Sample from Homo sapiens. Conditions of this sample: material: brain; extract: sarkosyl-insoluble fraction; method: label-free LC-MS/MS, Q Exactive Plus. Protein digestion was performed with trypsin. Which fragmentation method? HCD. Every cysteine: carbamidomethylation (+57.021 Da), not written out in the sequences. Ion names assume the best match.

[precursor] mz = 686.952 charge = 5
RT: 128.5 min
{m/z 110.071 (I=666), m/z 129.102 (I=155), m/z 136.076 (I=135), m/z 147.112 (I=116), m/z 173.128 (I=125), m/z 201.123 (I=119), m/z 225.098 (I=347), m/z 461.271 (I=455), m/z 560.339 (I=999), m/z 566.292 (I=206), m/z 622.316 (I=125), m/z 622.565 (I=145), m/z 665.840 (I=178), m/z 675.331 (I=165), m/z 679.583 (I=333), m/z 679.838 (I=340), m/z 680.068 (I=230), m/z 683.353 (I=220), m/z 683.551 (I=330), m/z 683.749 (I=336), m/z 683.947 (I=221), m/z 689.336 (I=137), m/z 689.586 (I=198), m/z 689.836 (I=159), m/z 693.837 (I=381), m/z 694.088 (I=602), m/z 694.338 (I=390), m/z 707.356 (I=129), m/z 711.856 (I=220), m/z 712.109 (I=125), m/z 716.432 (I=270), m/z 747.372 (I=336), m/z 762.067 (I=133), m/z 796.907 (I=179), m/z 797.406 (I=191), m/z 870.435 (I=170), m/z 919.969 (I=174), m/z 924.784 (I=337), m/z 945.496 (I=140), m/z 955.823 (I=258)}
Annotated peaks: 147.11 y1 +K | 461.27 y4 +SQV | 560.34 y5 +V | 716.43 y7 +GV | 945.50 y10 +GGD | 870.44 y17²⁺ | 919.97 y18²⁺ +V | 955.82 y27³⁺ | 225.10 b2 +HS | 566.29 b5 +IEV | 665.84 b12²⁺ | 747.37 b13²⁺ +Y | 796.91 b14²⁺ +V | 762.07 b20³⁺ | 924.78 b26³⁺ | 129.10 y1-H2O | 797.41 y16-NH3²⁺ | 683.35 precursor-H2O⁵⁺ | 683.55 precursor-NH3⁵⁺ | 173.13 internal SI-CO | 201.12 internal SI | 110.07 imm H | 136.08 imm Y | 683.75 precursor-NH3⁵⁺ iso1 | 683.95 precursor-NH3⁵⁺ iso2
First choice: HSIEVPIPRDGEYVVEVRAHSDGGDGVVSQVK
Estimated confidence: 90%
PTMs: none; Monoisotopic mass: 3429.7277 Da; Matched intensity: 65%; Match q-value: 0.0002; From protein: Contactin-1 (CNTN1, Q12860); Species: Homo sapiens; Measured neutral mass: 3429.724 Da